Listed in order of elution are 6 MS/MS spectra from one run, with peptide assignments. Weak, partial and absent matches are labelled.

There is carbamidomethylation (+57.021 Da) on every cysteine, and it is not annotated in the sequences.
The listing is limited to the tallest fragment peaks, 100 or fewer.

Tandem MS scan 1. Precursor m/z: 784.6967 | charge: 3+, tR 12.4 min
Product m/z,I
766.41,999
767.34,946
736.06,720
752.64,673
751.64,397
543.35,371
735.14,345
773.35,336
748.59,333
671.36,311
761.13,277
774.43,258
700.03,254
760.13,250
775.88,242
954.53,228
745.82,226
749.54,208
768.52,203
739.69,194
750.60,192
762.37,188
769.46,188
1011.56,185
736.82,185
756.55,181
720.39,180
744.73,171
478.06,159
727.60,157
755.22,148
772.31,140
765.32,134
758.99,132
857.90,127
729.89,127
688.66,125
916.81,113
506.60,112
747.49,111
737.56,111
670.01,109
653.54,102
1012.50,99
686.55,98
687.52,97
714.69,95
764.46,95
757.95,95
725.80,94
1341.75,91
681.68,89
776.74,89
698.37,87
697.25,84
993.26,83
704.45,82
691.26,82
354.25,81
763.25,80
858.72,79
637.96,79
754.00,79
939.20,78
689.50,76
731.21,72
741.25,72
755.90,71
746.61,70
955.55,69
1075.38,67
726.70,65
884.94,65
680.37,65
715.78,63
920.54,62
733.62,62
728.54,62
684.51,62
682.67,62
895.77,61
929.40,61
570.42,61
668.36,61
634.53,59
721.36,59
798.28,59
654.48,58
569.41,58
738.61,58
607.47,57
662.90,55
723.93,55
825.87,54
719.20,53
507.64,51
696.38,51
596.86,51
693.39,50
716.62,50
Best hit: GETGNKGEPGSAGAQGPPGPSGEEGK (confidence 90%)
Peaks accounted for: 543.35 is b12²⁺; 607.47 is b14²⁺; 634.53 is y14²⁺; 670.01 is y15²⁺; 671.36 is b15²⁺; 700.03 is b16²⁺; 748.59 is b17²⁺; 773.35 is b8; 954.53 is y10; 955.55 is y10 13C; 1011.56 is y11; 1012.50 is y11 13C; 1341.75 is b15

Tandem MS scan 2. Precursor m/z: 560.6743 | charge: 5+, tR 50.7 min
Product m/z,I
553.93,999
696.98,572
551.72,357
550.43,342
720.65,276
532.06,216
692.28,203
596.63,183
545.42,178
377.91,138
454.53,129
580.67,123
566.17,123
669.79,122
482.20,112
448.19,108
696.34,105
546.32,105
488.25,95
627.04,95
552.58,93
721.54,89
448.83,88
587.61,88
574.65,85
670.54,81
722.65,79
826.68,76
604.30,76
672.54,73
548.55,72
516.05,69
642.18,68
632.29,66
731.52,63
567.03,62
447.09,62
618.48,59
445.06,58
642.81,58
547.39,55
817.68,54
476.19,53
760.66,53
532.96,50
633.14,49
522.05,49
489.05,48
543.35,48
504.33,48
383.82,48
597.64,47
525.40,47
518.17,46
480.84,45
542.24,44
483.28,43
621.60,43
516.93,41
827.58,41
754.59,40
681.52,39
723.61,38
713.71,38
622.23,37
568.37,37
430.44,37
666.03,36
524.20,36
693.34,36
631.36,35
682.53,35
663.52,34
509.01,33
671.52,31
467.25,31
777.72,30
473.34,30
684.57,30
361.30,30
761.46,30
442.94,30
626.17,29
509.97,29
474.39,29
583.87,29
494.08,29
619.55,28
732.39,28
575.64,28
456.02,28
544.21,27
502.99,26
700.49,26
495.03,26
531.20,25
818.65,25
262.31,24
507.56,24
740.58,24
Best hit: QFEHLNHQNPDTFESKDLDMLIK (confidence 99%)
Peaks accounted for: 454.53 is b11³⁺; 488.25 is y8²⁺ or b12³⁺; 504.33 is y4; 532.06 is y9²⁺; 542.24 is b4; 551.72 is y14³⁺; 669.79 is y11²⁺; 720.65 is y12²⁺

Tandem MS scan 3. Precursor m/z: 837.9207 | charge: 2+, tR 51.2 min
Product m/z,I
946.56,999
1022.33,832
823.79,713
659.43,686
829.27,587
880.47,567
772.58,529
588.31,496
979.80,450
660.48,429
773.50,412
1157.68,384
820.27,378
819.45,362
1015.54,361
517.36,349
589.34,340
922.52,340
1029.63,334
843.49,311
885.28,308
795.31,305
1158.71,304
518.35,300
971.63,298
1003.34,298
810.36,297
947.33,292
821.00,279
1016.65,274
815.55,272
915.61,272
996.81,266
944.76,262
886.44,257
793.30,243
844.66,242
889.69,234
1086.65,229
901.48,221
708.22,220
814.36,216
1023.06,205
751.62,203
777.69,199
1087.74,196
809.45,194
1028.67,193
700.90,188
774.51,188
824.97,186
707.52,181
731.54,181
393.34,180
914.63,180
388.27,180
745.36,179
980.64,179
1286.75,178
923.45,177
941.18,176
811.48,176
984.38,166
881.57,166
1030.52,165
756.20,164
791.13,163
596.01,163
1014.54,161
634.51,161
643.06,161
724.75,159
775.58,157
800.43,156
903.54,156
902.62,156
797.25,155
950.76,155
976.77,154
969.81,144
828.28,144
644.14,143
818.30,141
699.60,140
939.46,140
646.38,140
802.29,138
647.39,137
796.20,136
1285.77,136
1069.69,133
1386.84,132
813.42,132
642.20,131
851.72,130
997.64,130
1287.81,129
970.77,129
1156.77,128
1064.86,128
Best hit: LLDTVDDMLANDIAR (confidence 60%)
Peaks accounted for: 588.31 is y5; 659.43 is y6; 772.58 is y7; 829.27 is precursor-H2O²⁺; 903.54 is y8 or b8; 1069.69 is b10-H2O

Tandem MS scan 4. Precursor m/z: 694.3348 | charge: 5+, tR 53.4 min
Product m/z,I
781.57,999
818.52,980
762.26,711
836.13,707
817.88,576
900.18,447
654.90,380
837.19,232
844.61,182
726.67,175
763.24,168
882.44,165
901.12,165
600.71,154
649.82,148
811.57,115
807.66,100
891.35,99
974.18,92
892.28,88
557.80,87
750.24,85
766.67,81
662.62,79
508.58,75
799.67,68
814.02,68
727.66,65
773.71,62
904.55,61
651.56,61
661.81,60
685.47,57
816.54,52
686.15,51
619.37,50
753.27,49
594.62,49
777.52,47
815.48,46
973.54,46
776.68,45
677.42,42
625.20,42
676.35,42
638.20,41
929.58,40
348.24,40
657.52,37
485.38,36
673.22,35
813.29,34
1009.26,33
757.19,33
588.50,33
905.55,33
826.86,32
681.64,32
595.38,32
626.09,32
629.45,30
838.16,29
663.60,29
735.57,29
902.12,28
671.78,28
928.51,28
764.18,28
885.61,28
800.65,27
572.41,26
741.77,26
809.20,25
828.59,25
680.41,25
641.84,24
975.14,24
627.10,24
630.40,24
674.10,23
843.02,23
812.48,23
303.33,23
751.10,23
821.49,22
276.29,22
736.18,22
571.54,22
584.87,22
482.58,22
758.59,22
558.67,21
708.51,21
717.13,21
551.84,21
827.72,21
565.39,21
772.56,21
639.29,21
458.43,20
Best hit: SLFPGHPHSAYEQAFQGDESVRIDAMDVHVK (confidence 99%)
Peaks accounted for: 348.24 is b3; 557.80 is y15³⁺; 726.67 is b13²⁺; 750.24 is y13²⁺; 762.26 is b14²⁺ or b21³⁺; 807.66 is y14²⁺ or y21-NH3³⁺; 836.13 is y15²⁺; 900.18 is y16²⁺

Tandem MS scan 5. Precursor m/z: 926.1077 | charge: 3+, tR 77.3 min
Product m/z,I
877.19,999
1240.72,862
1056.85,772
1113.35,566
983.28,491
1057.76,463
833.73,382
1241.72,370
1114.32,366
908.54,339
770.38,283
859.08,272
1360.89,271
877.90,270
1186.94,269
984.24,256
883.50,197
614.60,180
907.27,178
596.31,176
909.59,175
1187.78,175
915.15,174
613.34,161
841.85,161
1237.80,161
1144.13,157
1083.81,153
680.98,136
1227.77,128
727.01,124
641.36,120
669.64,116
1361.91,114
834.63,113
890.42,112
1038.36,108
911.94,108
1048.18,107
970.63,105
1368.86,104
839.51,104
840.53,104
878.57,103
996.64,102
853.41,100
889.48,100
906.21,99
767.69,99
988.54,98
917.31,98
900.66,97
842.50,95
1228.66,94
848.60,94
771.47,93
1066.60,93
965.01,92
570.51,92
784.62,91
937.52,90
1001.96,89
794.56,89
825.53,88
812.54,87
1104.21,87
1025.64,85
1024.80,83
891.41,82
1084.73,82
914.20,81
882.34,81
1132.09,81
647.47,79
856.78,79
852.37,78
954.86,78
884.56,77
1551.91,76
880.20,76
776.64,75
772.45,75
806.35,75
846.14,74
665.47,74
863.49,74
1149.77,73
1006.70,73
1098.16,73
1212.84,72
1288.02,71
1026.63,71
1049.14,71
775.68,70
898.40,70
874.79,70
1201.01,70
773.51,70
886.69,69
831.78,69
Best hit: SDTTFLFLVGQDDHNWKSEFYAR (confidence 99%)
Peaks accounted for: 665.47 is b6; 727.01 is y11²⁺; 784.62 is y12²⁺; 812.54 is b7; 846.14 is b15²⁺; 848.60 is y13²⁺; 877.19 is y14²⁺; 900.66 is y7; 983.28 is y16²⁺; 1056.85 is y17²⁺; 1113.35 is y18²⁺; 1186.94 is y19²⁺

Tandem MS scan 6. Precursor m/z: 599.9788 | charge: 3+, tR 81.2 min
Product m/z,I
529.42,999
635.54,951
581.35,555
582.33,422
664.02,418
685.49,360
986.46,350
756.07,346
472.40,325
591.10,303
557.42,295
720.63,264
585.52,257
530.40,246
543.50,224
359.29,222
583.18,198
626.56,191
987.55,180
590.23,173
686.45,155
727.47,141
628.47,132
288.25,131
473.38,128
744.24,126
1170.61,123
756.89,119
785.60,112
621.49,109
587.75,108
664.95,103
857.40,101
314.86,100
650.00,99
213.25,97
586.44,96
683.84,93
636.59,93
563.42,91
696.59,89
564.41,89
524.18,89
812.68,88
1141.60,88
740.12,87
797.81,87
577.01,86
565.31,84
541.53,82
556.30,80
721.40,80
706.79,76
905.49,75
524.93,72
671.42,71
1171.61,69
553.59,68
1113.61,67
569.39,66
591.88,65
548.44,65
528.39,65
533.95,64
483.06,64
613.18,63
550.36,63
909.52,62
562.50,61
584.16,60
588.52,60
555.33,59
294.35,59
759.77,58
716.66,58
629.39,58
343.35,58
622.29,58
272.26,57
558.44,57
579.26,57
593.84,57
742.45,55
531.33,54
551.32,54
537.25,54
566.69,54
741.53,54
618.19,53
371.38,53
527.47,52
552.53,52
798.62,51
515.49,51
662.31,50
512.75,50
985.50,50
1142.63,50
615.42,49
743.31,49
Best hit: SSAEPGARITSQLHTSR (confidence 40%)
Peaks accounted for: 472.40 is b5; 473.38 is b5 13C; 529.42 is b6 or b11²⁺; 591.10 is y10-H2O²⁺; 635.54 is y11²⁺; 650.00 is b13²⁺; 664.02 is y12²⁺; 741.53 is y6; 812.68 is y15²⁺ or b16²⁺

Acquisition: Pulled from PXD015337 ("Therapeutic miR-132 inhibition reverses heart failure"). Sample species: Rattus norvegicus. The sample: material: neonatal rat cardiomyocytes, membrane protein fraction. Peptides were generated by digestion with trypsin. Spectra were acquired on Orbitrap Fusion Lumos. The fragment scans are low resolution (about ±0.5 m/z).